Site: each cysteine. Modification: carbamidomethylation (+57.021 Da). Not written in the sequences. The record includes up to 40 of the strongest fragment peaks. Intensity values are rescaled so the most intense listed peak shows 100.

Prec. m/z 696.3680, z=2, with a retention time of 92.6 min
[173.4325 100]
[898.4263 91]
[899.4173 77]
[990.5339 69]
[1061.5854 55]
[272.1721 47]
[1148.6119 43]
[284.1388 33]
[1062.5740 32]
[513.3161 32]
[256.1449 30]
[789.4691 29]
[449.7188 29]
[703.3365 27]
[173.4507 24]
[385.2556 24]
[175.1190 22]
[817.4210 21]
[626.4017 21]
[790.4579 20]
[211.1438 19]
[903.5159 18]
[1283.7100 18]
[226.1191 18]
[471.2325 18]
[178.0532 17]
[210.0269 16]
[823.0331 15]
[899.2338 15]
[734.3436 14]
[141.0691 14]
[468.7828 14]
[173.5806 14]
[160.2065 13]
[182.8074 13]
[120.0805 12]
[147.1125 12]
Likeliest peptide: GSVSASNYIQLPR
Reliability: 99%
Mods: none; Calculated monoisotopic mass: 1390.7205 Da; Precursor mass error: +0.7 ppm; Bond coverage: 10 of 12; Protein match: WD repeat-containing protein 90 (Wdr90, Q6ZPG2); Location: 105-117
Assigned peaks: y8 (990.53) | y9 (1061.59) | y2 (272.17) | y10 (1148.61) | y4 (513.32) | y6 (789.47) | y3 (385.26) | y1 (175.12) | y5 (626.40) | y7 (903.52) | b3-H2O (226.12)

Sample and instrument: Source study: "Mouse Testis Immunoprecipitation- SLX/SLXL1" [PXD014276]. organism=Mus musculus. Sample details: material: testis lysate; treatment: SLX/SLXL1 antibody immunoprecipitation. The proteins had been digested by trypsin. Fragmentation = HCD.